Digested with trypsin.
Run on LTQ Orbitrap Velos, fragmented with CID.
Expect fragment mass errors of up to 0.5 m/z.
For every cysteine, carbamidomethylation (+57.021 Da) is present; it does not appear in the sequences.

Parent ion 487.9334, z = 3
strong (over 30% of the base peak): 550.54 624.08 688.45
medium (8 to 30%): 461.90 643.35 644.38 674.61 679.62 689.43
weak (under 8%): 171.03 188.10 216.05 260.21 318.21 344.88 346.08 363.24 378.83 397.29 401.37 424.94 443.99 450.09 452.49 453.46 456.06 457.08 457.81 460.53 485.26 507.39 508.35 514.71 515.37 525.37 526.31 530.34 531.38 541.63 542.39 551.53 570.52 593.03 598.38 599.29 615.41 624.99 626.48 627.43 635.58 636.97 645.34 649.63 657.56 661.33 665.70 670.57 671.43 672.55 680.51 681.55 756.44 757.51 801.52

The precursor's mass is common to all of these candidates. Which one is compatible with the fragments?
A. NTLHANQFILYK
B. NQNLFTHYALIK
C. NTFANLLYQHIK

C.

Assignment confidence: 0.99
Fragment annotation: a2 at 188.10; b2 at 216.05; y5(2+) at 344.88; y3 at 397.29; y6(2+) at 401.37; y4 at 525.37; y4 13C at 526.31; b5-18 at 530.34; y9(2+) at 550.54; y10(2+) at 624.08; b6-18 at 643.35; y11(2+) at 674.61; y5 at 688.45; y5 13C at 689.43; b7-18 at 756.44; y6 at 801.52